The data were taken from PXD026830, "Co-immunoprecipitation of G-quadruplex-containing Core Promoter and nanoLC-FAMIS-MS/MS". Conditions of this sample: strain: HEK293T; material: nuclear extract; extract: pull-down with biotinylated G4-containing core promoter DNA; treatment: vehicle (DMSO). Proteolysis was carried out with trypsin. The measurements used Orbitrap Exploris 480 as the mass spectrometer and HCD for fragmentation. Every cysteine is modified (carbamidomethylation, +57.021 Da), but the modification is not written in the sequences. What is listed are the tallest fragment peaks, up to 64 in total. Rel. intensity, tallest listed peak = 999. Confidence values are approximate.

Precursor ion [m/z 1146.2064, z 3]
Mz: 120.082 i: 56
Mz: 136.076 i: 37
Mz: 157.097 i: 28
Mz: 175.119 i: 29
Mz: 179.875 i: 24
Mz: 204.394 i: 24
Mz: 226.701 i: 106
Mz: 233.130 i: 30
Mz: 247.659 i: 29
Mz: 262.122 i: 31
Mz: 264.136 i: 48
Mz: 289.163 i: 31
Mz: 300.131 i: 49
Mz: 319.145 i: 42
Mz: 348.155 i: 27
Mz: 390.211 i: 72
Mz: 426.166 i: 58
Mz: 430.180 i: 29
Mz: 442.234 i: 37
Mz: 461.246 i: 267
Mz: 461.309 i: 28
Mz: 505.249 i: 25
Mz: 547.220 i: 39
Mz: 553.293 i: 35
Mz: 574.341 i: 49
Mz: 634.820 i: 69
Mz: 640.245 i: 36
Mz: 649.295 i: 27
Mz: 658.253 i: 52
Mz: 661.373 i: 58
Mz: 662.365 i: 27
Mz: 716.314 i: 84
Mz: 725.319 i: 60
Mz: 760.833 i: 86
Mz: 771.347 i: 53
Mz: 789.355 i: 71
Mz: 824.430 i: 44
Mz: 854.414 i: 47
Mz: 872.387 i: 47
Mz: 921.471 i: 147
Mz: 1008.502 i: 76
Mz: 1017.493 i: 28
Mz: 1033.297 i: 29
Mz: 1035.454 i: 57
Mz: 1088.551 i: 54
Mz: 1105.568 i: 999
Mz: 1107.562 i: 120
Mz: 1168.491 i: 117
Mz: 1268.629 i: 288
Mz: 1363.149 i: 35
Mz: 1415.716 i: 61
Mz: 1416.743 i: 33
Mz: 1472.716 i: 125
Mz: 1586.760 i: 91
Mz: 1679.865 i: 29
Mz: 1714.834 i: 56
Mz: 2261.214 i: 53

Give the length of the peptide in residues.
32 residues.

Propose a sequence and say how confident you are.
EGEAGMTLTYDPTTAAIQNGFYPSPYSIATNR, confident, 99%

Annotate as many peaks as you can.
120.08: imm. F, 136.08: imm. Y, 175.12: y1, 289.16: y2, 300.13: internal QNG, 348.16: internal YPS, 390.21: y3, 426.17: b5-H2O, 442.23: internal PTTAA, 461.25: y4, 553.29: y10²⁺, 574.34: y5, 634.82: y11²⁺, 658.25: b7-H2O, 661.37: y6, 771.35: b8-H2O, 789.36: b8, 824.43: y7, 872.39: b9-H2O, 921.47: y8, 1008.50: y9, 1035.45: b10-H2O, 1088.55: y10-NH3, 1105.57: y10, 1168.49: b11, 1268.63: y11, 1415.72: y12, 1472.72: y13, 1586.76: y14, 1714.83: y15

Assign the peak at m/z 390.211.
Ion y3 is the peak at m/z 390.211: the last 3 residues (TNR), charge 1+.